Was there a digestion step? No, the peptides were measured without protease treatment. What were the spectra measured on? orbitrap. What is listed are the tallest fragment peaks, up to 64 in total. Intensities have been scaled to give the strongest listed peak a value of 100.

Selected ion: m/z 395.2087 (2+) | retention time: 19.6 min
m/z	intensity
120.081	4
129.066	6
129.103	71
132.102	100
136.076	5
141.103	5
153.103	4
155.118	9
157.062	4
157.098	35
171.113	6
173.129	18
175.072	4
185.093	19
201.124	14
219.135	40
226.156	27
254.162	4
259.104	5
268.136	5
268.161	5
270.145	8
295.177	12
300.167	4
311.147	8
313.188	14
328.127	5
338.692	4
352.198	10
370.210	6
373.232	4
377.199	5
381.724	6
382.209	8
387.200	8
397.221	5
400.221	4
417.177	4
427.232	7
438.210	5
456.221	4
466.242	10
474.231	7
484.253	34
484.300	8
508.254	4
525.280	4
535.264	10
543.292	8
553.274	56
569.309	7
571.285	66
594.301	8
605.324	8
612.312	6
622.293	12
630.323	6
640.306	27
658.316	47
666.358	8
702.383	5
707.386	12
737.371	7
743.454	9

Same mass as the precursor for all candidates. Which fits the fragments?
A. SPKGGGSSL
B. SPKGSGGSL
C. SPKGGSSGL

(A)
Matched b and y ions: 11 for A, 9 for B and 8 for C.

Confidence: confident
Explained peaks:
132.102 y1
219.135 y2
605.324 y7
702.383 y8
185.093 b2
313.188 b3
370.210 b4
427.232 b5
484.253 b6
571.285 b7
658.316 b8
201.124 y2-H2O
295.177 b3-H2O
352.198 b4-H2O
466.242 b6-H2O
553.274 b7-H2O
640.306 b8-H2O
157.098 a2
543.292 a7
630.323 a8
157.062 int. SS-H2O
175.072 int. SS
226.156 int. PK
259.104 int. GGGS
300.167 int. KGGG
397.221 int. PKGGG